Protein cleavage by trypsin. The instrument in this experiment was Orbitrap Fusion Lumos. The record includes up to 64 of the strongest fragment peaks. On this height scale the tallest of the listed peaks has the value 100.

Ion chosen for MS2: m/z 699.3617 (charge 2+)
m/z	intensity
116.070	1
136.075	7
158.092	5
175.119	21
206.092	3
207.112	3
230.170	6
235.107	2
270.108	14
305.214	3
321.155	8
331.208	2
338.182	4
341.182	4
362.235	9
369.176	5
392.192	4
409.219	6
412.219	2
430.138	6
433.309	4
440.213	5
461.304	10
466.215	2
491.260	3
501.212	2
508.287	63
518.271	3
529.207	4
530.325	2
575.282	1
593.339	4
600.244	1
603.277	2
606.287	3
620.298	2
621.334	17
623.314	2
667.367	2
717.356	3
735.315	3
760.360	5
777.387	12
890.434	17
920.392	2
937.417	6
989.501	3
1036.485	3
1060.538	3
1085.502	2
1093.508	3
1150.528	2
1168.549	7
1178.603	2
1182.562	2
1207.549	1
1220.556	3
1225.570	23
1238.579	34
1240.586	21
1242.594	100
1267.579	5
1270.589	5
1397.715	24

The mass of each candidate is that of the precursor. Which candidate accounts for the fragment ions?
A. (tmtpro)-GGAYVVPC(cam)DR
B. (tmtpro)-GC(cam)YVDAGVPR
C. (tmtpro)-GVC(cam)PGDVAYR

Option C: (tmtpro)-GVC(cam)PGDVAYR. Matching b and y ions: 3 for A, 3 for B and 14 for C.

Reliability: 99%
Fragment ions:
immonium Y: 136.075
y1-NH3: 158.092
y1: 175.119
int AY-CO: 207.112
int AY: 235.107
int PGD: 270.108
tag ion: 305.214
y2-NH3: 321.155
y2: 338.182
b1: 362.235
int PGDV: 369.176
y3-NH3: 392.192
y3: 409.219
int C(cam)PGD: 430.138
a2: 433.309
int PGDVA: 440.213
b2: 461.304
y4-NH3: 491.260
y4: 508.287
a3: 593.339
int PGDVAY: 603.277
y5-NH3: 606.287
b3: 621.334
y5: 623.314
y7-NH3: 760.360
y7: 777.387
b6: 890.434
y8-NH3: 920.392
y8: 937.417
b7: 989.501
y9: 1036.485
b8: 1060.538
precursor: 1397.715